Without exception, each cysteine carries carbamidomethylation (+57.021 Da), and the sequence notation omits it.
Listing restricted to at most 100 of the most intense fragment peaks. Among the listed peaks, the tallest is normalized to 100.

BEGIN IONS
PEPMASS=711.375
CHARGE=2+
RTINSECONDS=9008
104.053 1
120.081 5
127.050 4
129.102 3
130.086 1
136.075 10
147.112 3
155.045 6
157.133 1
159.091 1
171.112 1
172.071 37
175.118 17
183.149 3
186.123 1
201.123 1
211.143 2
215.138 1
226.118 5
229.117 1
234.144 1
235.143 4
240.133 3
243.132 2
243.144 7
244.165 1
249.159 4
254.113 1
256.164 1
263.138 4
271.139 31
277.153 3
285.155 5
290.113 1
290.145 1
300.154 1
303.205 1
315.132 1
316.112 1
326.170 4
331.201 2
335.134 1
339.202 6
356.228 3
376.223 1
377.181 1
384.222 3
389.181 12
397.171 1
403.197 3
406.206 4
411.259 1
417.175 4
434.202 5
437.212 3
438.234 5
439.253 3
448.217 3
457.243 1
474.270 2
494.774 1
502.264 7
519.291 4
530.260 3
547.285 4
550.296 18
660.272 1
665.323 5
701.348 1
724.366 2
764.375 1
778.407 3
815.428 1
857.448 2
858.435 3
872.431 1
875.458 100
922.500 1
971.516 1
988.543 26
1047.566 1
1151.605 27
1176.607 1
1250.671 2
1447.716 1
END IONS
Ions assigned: y_7 875.458 | b_2 172.071 | b_3 271.139 | y_9 1151.605 | y_8 988.543 | y_4 550.296 | y_1 175.118 | imm. Y 136.075 | a_3 243.144 | b_2-NH3 155.045 | y_5 665.323 | b_4 434.202 | y_7^2 438.234 | imm. F 120.081 | b_4-NH3 417.175 | VY-CO internal 235.143 | VY internal 263.138 | b_5 547.285 | PLD internal 326.170 | a_4 406.206 | a_5 519.291 | YL-CO internal 249.159 | y_6 778.407 | y_7-NH3 858.435 | b_5-NH3 530.260 | y_3 437.212 | LPLD internal 439.253 | LP-CO internal 183.149 | YL internal 277.153 | LP internal 211.143 | y_7-H2O 857.448 | y_10 1250.671 | y_8-NH3 971.516 | b_3-NH3 254.113 | LD internal 229.117 | PLDLFD internal 701.348 | y_8^2 494.774 | VYL internal 376.223 | NVY internal 377.181 | LD-CO internal 201.123 | y_2 290.145
First choice: GNVYLPLDLFDR - secure
Modifications: none
Formula: C66H100N16O19
Monoisotopic mass: 1420.7351 Da
Intensity explained: 79%
Neutral mass: 1420.735 Da
Stretches of unproven order: G1-N2

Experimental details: Experimental condition: organism: microbial mat metagenome (Epsilon- and Gammaproteobacteria); material: filamentous microbial biofilm; setting: shallow-water marine gas vent, about 3 m depth; extract: total protein, Laemmli buffer and urea, in-gel trypsin digest; method: label-free nanoLC-MS/MS, C18, Q Exactive HF, data-dependent acquisition. The peptides come from proteins digested with trypsin.